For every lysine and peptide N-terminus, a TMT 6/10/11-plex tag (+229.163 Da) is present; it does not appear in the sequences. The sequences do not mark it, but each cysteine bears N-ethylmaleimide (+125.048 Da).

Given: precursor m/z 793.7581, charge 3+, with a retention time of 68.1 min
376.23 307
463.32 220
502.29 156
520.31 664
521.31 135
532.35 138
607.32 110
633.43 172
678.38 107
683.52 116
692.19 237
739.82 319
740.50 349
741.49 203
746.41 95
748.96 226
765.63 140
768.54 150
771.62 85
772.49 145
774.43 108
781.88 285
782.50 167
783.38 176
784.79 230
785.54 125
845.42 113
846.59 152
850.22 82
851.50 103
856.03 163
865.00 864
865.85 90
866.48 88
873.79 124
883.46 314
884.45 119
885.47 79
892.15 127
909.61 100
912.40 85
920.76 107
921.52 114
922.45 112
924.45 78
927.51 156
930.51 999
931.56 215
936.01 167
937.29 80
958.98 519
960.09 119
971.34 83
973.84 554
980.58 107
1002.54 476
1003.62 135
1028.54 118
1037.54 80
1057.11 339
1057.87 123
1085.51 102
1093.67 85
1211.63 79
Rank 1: YYLEETGPNSISYLGSK
Chance of being right: 99%
PTMs: only the fixed ones
Chemical formula: C103[13C]8H169N21[15N]2O34
Matched intensity: 51%
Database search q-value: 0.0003
Source protein: Malonyl-CoA decarboxylase, mitochondrial (Mlycd, Q99J39)
Organism: Mus musculus
Neutral mass: 2378.252 Da
Annotated peaks: 376.23: y1 | 463.32: y2 | 502.29: y3-H2O | 520.31: y3 | 521.31: y3 isotope | 633.43: y4 | 683.52: b10-H2O++ | 739.82: b11-H2O++ | 748.96: b11++ | 856.03: y14++ | 865.00: b13-H2O++ | 866.48: y6-NH3 | 883.46: y6 | 884.45: y6 isotope | 912.40: y15++ | 921.52: b14-H2O++ | 927.51: b5 | 930.51: b14++ | 958.98: b15++ | 1002.54: b16++ | 1028.54: b6 | 1085.51: b7

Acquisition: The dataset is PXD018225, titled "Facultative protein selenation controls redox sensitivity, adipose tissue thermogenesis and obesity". Species: Mus musculus. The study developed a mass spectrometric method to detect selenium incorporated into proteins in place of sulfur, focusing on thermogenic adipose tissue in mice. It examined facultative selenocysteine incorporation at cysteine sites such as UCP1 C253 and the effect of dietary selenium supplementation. The sample was digested using trypsin. These are CID spectra acquired on LTQ Orbitrap Velos. Fragment tolerance: 0.5 m/z.